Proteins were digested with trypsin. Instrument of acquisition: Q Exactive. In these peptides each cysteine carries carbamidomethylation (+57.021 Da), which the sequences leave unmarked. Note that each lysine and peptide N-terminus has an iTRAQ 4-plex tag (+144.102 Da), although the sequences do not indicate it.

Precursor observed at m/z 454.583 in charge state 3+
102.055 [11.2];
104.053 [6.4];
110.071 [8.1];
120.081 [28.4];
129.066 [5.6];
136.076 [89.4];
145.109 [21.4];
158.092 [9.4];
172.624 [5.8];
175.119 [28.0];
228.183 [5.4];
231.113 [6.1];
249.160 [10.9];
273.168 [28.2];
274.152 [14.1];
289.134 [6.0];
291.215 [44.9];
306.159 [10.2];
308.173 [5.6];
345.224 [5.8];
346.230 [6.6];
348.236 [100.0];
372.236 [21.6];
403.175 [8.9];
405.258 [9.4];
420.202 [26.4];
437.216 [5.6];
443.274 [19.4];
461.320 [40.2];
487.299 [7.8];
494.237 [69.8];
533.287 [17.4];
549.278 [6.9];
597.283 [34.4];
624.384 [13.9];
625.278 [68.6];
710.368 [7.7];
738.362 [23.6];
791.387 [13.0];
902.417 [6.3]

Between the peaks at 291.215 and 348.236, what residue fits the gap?
The distance between the peaks is 57.021, which fits the residue mass of glycine (G), 57.021.

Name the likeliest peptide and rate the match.
EYGMIYLGK - confident, 99%

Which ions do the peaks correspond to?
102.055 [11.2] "imm. E";
104.053 [6.4] "imm. M";
110.071 [8.1] "n/a";
120.081 [28.4] "n/a";
129.066 [5.6] "n/a";
136.076 [89.4] "imm. Y";
145.109 [21.4] "tag ion";
158.092 [9.4] "n/a";
172.624 [5.8] "n/a";
175.119 [28.0] "n/a";
228.183 [5.4] "n/a";
231.113 [6.1] "n/a";
249.160 [10.9] "n/a";
273.168 [28.2] "n/a";
274.152 [14.1] "b1";
289.134 [6.0] "n/a";
291.215 [44.9] "y1";
306.159 [10.2] "n/a";
308.173 [5.6] "n/a";
345.224 [5.8] "n/a";
346.230 [6.6] "n/a";
348.236 [100.0] "y2";
372.236 [21.6] "n/a";
403.175 [8.9] "n/a";
405.258 [9.4] "n/a";
420.202 [26.4] "n/a";
437.216 [5.6] "b2";
443.274 [19.4] "n/a";
461.320 [40.2] "y3";
487.299 [7.8] "n/a";
494.237 [69.8] "b3";
533.287 [17.4] "n/a";
549.278 [6.9] "n/a";
597.283 [34.4] "a4";
624.384 [13.9] "y4";
625.278 [68.6] "b4";
710.368 [7.7] "a5";
738.362 [23.6] "b5";
791.387 [13.0] "n/a";
902.417 [6.3] "n/a"

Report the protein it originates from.
Staphylococcal nuclease domain-containing protein 1 (Snd1, Q78PY7), residues 108 to 116.

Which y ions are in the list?
y1, y2, y3 and y4.

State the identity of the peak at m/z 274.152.
m/z 274.152 represents b1, namely the first residue (E), charge 1+.

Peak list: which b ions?
b1, b2, b3, b4 and b5.